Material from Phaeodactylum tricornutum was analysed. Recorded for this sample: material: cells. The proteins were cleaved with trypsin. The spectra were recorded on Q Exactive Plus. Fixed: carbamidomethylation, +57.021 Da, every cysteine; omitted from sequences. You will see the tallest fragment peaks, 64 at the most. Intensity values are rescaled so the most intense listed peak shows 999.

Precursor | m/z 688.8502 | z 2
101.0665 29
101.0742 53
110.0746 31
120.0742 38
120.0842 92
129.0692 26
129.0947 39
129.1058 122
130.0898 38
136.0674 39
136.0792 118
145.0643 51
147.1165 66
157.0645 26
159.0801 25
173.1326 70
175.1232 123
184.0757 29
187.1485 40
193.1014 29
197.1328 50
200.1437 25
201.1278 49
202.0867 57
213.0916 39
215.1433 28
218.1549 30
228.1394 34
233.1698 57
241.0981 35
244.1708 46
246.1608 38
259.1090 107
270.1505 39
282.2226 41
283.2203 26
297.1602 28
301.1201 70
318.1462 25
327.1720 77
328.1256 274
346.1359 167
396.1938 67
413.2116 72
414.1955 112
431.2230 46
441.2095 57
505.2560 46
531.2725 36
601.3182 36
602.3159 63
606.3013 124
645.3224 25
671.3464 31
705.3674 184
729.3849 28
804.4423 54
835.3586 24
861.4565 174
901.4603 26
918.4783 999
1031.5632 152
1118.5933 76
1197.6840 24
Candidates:
* SGNSIGGVVTCVAR (confidence 99%)
Formula: C55H97N19O20S; Theoretical neutral mass: 1375.6878 Da; Mass error: -1.4 ppm; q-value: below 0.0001; Protein: Chorismate synthase (PTTT1_LOCUS28382, A0A8J9X4I6); Residues: 230-243; Taxon: Phaeodactylum tricornutum
Peak assignments: {"918.4783": "y9", "328.1256": "b4-H2O", "705.3674": "y6", "861.4565": "y8", "346.1359": "b4", "1031.5632": "y10", "606.3013": "y5", "1118.5933": "y11", "441.2095": "b5-H2O", "804.4423": "y7", "505.2560": "y4", "901.4603": "y9-NH3"}